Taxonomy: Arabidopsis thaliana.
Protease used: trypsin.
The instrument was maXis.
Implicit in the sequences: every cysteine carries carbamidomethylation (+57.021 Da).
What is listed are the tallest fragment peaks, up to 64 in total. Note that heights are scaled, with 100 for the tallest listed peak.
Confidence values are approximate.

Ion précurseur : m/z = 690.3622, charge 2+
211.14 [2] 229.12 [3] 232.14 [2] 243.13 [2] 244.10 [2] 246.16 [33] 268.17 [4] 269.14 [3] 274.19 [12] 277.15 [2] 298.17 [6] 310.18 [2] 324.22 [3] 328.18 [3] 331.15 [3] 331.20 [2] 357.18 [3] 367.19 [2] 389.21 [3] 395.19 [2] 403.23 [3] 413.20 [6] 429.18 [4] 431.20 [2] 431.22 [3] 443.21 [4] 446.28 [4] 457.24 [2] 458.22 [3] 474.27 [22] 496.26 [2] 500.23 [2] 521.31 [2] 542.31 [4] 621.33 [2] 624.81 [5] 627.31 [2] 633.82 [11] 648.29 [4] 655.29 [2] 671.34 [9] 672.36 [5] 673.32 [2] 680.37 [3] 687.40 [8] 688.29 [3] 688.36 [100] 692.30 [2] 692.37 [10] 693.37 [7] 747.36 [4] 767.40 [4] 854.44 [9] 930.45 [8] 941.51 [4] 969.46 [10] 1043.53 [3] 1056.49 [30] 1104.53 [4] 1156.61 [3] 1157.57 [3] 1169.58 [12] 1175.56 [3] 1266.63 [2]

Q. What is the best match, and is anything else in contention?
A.
- IPLSDSSSSLFAR [confident, 99%]

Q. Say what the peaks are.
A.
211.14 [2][b2] 229.12 [3][?] 232.14 [2][?] 243.13 [2][?] 244.10 [2][?] 246.16 [33][y2] 268.17 [4][?] 269.14 [3][?] 274.19 [12][?] 277.15 [2][?] 298.17 [6][internal-PLS] 310.18 [2][?] 324.22 [3][b3] 328.18 [3][?] 331.15 [3][?] 331.20 [2][?] 357.18 [3][?] 367.19 [2][?] 389.21 [3][?] 395.19 [2][?] 403.23 [3][?] 413.20 [6][internal-PLSD] 429.18 [4][?] 431.20 [2][?] 431.22 [3][?] 443.21 [4][?] 446.28 [4][?] 457.24 [2][?] 458.22 [3][?] 474.27 [22][?] 496.26 [2][?] 500.23 [2][internal-PLSDS] 521.31 [2][?] 542.31 [4][?] 621.33 [2][?] 624.81 [5][?] 627.31 [2][?] 633.82 [11][y12^2] 648.29 [4][?] 655.29 [2][?] 671.34 [9][?] 672.36 [5][?] 673.32 [2][?] 680.37 [3][y6] 687.40 [8][?] 688.29 [3][?] 688.36 [100][?] 692.30 [2][?] 692.37 [10][?] 693.37 [7][?] 747.36 [4][?] 767.40 [4][y7] 854.44 [9][y8] 930.45 [8][?] 941.51 [4][?] 969.46 [10][y9] 1043.53 [3][?] 1056.49 [30][y10] 1104.53 [4][?] 1156.61 [3][?] 1157.57 [3][?] 1169.58 [12][y11] 1175.56 [3][?] 1266.63 [2][y12]

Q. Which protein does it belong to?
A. Protein RST1 (RST1, Q7XZF5), residues 177 to 189; it is shared, with other genes numbering 3.

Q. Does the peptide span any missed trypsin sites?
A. No missed sites.

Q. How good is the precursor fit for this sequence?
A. The theoretical value, m/z 690.3619, yields a relative error of +0.4 ppm.